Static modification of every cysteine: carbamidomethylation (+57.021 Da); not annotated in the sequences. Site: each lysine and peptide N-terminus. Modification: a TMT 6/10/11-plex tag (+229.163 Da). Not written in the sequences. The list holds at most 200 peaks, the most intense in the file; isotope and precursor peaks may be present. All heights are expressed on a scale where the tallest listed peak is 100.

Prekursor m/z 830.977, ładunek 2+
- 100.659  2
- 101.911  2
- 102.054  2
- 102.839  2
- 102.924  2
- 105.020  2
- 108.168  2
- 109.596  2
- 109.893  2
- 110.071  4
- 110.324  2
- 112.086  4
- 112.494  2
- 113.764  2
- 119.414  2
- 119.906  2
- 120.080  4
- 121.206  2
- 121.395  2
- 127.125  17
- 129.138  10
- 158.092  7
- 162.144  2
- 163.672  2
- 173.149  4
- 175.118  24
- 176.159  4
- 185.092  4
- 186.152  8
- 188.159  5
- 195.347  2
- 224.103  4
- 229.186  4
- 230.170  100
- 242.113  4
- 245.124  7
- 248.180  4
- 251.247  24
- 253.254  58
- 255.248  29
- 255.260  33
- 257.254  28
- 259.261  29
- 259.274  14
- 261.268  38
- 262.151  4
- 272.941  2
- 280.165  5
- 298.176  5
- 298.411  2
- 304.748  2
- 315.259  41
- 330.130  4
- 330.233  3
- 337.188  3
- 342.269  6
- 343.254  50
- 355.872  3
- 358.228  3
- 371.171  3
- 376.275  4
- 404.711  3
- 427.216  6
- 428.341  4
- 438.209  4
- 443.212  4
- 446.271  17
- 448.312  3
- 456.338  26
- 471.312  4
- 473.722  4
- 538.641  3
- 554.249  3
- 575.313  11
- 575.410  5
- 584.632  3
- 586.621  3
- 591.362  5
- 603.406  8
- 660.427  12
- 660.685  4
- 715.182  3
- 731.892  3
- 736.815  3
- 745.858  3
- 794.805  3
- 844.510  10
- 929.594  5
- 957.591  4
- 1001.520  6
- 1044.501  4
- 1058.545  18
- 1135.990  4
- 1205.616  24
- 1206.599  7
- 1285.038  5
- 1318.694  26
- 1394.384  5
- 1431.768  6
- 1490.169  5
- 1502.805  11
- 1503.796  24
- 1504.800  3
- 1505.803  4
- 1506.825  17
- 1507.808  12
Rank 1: ILFGPSLEEALSR 0.99
Calculated mass: 1659.9399 Da; Bonds covered: 10 of 12; Precursor neutral mass: 1659.939 Da; Residues the ladder does not order: P5-S6, A10-L11
Peaks accounted for:
102.054 → Imm-E
112.086 → Imm-R-17
120.080 → Imm-F
127.125 → reporter
129.138 → reporter
158.092 → y1-17
175.118 → y1
224.103 → internal GPS-18
230.170 → tag ion
242.113 → internal GPS
245.124 → y2-17
262.151 → y2
280.165 → internal PSL-18
298.176 → internal PSL
315.259 → a1
330.130 → internal EEA
343.254 → b1
427.216 → internal PSLE
428.341 → a2
443.212 → internal LEEA
446.271 → y4
456.338 → b2
575.313 → y5
575.410 → a3
603.406 → b3
660.427 → b4
844.510 → b6
929.594 → a7
957.591 → b7
1001.520 → y9
1058.545 → y10
1205.616 → y11
1318.694 → y12

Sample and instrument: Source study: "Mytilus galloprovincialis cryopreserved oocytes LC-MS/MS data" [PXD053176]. In terms of species, the sample is from Mytilus galloprovincialis. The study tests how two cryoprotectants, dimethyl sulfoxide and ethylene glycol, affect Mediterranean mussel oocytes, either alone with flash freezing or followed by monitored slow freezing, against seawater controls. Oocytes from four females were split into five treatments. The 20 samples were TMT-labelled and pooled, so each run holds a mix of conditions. The sample: material: oocytes; multiplexed conditions: seawater control, DMSO 1.5 M, ethylene glycol 1.5 M, each cryoprotectant with flash freezing or monitored slow freezing; fraction: 7. Protein cleavage by trypsin. MS/MS acquired on LTQ Orbitrap Elite.